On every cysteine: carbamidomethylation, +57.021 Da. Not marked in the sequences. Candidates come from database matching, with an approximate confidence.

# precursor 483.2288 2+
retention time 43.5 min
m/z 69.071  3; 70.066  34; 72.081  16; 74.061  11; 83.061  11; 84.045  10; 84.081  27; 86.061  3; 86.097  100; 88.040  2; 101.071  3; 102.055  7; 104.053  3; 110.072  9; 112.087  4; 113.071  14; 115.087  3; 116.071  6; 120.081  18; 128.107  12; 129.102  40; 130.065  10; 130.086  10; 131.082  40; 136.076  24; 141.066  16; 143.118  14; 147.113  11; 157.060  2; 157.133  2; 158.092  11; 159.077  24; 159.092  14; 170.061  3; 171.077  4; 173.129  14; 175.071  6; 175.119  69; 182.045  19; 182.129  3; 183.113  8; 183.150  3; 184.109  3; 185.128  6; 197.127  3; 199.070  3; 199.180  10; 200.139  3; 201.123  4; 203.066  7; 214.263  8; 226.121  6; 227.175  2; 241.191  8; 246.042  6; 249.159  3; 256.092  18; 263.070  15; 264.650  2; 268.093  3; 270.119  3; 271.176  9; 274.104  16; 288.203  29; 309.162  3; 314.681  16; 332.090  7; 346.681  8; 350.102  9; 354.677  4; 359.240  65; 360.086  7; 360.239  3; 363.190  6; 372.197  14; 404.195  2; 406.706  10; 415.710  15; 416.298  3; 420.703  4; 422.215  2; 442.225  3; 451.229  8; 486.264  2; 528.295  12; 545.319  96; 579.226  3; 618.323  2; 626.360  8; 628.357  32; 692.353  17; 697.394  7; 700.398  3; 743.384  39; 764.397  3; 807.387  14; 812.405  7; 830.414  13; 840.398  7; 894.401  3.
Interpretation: ASDM[+15.9949]WALR (confidence 0.99)
PTMs: oxidation on M4
Calculated monoisotopic mass: 964.4437 Da
Mass error: -0.6 ppm
Intensity explained: 59%
Cleavages seen: 6 of 7
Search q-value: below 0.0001
Source protein: Fascin (DPMN_023724, A0A9D4LMM8)
Position in protein: 301-308
Species: Dreissena polymorpha
Observed mass: 964.443 Da
Order not fixed by the main ion series: A1-S2
Fragment matches: L/I immonium 86.097; D immonium 88.040; M immonium 104.053; R-17 immonium 112.087; a2 131.082; b2-18 141.066; int. AL-28 157.133; y1-17 158.092; b2 159.077; W immonium 159.092; int. SD-28 175.071; y1 175.119; int. AL 185.128; int. SD 203.066; b3-18 256.092; int. DM[+15.9949] 263.070; y4-17^2 264.650; y2-17 271.176; b3 274.104; y2 288.203; y5-64^2 314.681; int. SDM[+15.9949]-18 332.090; y5^2 346.681; int. SDM[+15.9949] 350.102; y3 359.240; y6-64^2 372.197; y6^2 404.195; p-64^2 451.229; y4-17 528.295; y4 545.319; y5-64 628.357; y5 692.353; y6-64 743.384; y6 807.387; y7-64 830.414

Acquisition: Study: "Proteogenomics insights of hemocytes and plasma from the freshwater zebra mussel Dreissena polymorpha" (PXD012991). This sample is of Dreissena polymorpha origin. For digestion, trypsin was used. The measurements were made on Q Exactive.